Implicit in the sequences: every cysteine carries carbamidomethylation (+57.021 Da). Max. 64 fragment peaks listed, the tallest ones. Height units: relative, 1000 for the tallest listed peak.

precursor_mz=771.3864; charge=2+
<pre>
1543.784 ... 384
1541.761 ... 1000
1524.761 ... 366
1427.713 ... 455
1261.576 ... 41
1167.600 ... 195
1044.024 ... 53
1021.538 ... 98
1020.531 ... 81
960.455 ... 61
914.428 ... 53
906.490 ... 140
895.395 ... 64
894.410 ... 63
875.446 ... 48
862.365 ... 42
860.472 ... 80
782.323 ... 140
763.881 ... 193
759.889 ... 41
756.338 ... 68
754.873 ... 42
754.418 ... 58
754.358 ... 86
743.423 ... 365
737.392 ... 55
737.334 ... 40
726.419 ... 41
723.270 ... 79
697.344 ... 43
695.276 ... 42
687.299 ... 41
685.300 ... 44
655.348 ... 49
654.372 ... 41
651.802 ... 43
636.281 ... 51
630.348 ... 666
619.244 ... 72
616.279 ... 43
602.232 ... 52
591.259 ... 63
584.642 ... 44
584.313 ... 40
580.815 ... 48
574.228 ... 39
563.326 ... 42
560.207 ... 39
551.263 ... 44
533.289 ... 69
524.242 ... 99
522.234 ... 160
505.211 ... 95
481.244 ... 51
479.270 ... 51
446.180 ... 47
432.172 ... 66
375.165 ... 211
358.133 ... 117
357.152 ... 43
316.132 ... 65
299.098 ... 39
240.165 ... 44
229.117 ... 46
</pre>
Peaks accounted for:
229.117,int(LD)
357.152,b3-H2O
358.133,b3-NH3
375.165,b3
505.211,b4-NH3
522.234,b4
533.289,y5
584.313,y10^2
619.244,b5-NH3
630.348,y6
636.281,b5
685.300,int(PYFNY)
743.423,y7
782.323,b6-NH3
894.410,b7-H2O
895.395,b7-NH3
906.490,y8
1020.531,y9
1021.538,y9 13C
1167.600,y10
1427.713,y12
1541.761,prec
Top candidate: NPYFNYLPLDGTK
Chance of being right: 0.99
Competing matches: none found
PTMs: none | Calculated monoisotopic mass: 1540.7562 Da | Precursor mass error: +1.3 ppm | Explained intensity: 59% | Bonds covered: 7 of 12 | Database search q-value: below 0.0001 | Residues whose order the peaks leave open: P2-Y3, L9-K13

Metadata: The analysed material came from Flavobacterium johnsoniae. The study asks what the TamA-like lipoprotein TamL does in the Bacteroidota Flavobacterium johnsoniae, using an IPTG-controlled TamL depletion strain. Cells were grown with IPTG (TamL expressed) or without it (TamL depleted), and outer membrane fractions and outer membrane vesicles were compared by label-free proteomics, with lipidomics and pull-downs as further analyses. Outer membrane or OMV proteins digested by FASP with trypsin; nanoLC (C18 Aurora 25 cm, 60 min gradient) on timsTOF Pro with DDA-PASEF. Sample conditions: medium: CYE medium. Digestion enzyme: trypsin. Spectra were acquired on timsTOF Pro.